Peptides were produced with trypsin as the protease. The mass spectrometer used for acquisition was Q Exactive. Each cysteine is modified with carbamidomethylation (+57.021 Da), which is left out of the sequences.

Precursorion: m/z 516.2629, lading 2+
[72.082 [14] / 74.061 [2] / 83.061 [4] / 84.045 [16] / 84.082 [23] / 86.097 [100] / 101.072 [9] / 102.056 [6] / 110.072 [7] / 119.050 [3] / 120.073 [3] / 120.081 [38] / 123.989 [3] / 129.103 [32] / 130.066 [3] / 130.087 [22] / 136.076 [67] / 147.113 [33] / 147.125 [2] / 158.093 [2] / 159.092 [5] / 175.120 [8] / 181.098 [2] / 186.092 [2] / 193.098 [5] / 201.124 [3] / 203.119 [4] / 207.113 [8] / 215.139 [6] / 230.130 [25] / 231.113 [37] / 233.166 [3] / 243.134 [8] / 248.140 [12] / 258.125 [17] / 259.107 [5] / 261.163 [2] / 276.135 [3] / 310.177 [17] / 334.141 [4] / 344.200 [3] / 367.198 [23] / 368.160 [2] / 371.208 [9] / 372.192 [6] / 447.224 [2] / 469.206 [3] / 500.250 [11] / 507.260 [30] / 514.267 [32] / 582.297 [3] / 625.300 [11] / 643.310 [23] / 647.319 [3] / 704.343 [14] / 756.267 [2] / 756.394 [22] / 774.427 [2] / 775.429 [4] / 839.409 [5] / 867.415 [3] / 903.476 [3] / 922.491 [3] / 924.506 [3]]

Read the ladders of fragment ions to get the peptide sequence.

The precursor ion at m/z 516.2629 carries charge 2+, so its neutral mass is 1030.511 Da.

The y series goes from the C-terminus, and its starting value is water plus a proton (19.018):
y1 147.113: +128.095 = K
y2 310.177: +163.064 = Y
y3 367.198: +57.021 = G
y4 514.267: +147.069 = F
y5 643.310: +129.043 = E
y6 756.394: +113.084 = L/I
From the final y ion to the full peptide (MH+): 275.12 = tentatively F + Q, or K + M(+15.99), order unknown

Reading, N- to C-terminus: <275.12>LEFGYK (unresolved stretches are given as masses). L = Leu or Ile.

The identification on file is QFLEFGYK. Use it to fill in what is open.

QF accounts for the 275.12 gap (calc. 275.127).
Total: 1030.512 Da calculated, 1030.511 Da from the precursor.

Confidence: 99%
Matched peaks: {"147.113": "y1", "310.177": "y2", "367.198": "y3", "514.267": "y4", "643.310": "y5", "756.394": "y6", "276.135": "b2", "129.103": "y1-H2O", "130.087": "y1-NH3", "625.300": "y5-H2O", "258.125": "b2-H2O", "259.107": "b2-NH3", "371.208": "b3-H2O", "372.192": "b3-NH3", "500.250": "b4-H2O", "647.319": "b5-H2O", "704.343": "b6-H2O", "101.072": "a1", "248.140": "a2", "507.260": "precursor-H2O 2+", "215.139": "internal-LE-CO", "233.166": "internal-FL-CO", "243.134": "internal-LE", "261.163": "internal-FL", "334.141": "internal-EFG", "368.160": "internal-FGY", "447.224": "internal-LEFG", "84.045": "imm E-H2O", "84.082": "imm K-NH3", "86.097": "imm L/I", "102.056": "imm E", "120.081": "imm F", "136.076": "imm Y"}